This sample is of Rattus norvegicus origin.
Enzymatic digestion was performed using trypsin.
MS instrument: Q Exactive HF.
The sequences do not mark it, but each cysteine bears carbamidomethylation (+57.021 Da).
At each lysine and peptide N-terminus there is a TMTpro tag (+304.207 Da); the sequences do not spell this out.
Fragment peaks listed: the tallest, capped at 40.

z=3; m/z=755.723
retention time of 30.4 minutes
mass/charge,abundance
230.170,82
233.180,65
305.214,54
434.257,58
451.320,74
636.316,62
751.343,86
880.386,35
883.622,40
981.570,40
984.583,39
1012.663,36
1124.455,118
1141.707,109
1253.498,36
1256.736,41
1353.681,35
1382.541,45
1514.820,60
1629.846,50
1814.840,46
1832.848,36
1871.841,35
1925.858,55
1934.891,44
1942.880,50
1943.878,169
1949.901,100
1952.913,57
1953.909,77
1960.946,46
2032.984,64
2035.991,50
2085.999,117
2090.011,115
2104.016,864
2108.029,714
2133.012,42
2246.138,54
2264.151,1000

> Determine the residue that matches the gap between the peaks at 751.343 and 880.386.
The observed gap, 129.043, agrees with the residue mass of glutamate (E), 129.043.

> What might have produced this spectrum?
ESDDEEDEEKK (confidence 0.99)

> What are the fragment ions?
451.320 [y1+] | 883.622 [y2+] | 1012.663 [y3+] | 1141.707 [y4+] | 1256.736 [y5+] | 1514.820 [y7+] | 1629.846 [y8+] | 434.257 [b1+] | 636.316 [b3+] | 751.343 [b4+] | 880.386 [b5+] | 1124.455 [b7+] | 1253.498 [b8+] | 1382.541 [b9+] | 1814.840 [b10+] | 305.214 [tag ion]

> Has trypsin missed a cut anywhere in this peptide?
Yes, 1: after K10.